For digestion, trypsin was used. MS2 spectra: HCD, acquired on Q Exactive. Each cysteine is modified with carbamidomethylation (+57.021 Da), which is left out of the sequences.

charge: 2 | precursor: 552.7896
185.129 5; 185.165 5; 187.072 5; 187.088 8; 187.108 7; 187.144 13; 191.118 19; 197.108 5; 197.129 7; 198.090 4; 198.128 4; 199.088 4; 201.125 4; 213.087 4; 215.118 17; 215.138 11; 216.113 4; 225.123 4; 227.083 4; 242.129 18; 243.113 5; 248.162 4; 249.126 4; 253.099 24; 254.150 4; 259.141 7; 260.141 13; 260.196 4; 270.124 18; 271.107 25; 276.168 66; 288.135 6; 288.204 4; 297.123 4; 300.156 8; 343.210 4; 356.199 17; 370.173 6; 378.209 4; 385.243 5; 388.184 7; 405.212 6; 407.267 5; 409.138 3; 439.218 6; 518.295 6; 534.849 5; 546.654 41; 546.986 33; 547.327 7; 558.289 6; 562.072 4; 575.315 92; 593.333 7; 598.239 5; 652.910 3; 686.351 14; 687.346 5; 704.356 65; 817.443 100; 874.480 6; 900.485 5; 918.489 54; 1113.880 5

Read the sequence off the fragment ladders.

Precursor record: m/z 552.7896 | charge 2+ | neutral mass 1103.565 Da.

y ions, from the C-terminus, starting at water plus a proton (19.018):
y2 276.168: +257.150 = possibly E + K, or R + T (order not shown)
y3 405.212: +129.044 = E
y4 518.295: +113.083 = L/I
y5 575.315: +57.020 = G
y6 704.356: +129.041 = E
y7 817.443: +113.087 = L/I
y8 918.489: +101.046 = T
Difference between MH+ and the last y ion: 186.08 = W

Sequence with mass gaps: WTLEGLE{257.150}. Leu and Ile weigh the same, so both are written L.

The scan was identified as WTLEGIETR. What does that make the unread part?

TR weighs 257.149, for the gap of 257.150.
Peptide mass: 1103.561 Da (calculated).

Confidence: 99%
Ion assignments:
mz,ion
276.168,y2
405.212,y3
518.295,y4
575.315,y5
704.356,y6
817.443,y7
918.489,y8
288.135,b2
259.141,y2-NH3
388.184,y3-NH3
558.289,y5-NH3
686.351,y6-H2O
900.485,y8-H2O
270.124,b2-H2O
260.141,a2
187.072,internal EG
187.144,internal TL-CO
197.129,internal TL-H2O
215.138,internal TL
300.156,internal LEG